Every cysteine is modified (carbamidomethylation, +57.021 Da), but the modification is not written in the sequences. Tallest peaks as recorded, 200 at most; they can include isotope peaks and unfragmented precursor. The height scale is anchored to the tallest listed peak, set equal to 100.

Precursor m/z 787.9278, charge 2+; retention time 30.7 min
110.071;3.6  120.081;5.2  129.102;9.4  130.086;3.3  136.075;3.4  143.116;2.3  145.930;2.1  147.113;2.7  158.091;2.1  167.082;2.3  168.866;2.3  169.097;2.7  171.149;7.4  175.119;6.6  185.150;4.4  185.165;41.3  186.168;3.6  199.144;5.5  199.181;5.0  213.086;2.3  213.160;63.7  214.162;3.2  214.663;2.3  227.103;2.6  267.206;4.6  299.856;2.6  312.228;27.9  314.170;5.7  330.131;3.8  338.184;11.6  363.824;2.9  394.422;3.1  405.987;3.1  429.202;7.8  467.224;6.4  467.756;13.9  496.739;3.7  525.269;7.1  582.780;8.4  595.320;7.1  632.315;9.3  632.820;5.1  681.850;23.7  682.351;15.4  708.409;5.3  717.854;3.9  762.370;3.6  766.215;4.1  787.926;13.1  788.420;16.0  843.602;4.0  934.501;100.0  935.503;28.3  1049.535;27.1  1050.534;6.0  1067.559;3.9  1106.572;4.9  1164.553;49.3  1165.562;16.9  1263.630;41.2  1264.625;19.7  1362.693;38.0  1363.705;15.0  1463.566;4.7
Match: VIVVDDPELKEYR
How sure: almost certain
Alternative assignments: none in contention
Chemical formula: C71H115N17O23
Error: +3.7 ppm
Matched intensity: 85%
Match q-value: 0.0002
Fragment ions:
136.075  Y immonium
158.091  y1-NH3+
171.149  int. VV-CO
175.119  y1+
185.165  a2+
186.168  a2+ iso1
199.144  int. VV
213.086  int. DP
213.160  b2+
214.162  b2+ iso1
227.103  int. PE
312.228  b3+
314.170  int. VVD
330.131  int. VDD
338.184  y2+
429.202  int. VVDD
467.224  y3+
467.756  y7++
525.269  y8++
582.780  y9++
595.320  y4+
632.315  y10++
632.820  y10++ iso1
681.850  y11++
682.351  y11++ iso1
708.409  y5+
787.926  precursor++
934.501  y7+
935.503  y7+ iso1
1049.535  y8+
1050.534  y8+ iso1
1164.553  y9+
1165.562  y9+ iso1
1263.630  y10+
1264.625  y10+ iso1
1362.693  y11+
1363.705  y11+ iso1

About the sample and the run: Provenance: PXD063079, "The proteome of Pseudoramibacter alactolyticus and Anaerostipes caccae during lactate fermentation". The study covers Anaerostipes caccae and Pseudoramibacter alactolyticus. Sample details: material: cells; time: mid-exponential phase. Enzyme: trypsin. Acquisition: HCD on Q Exactive.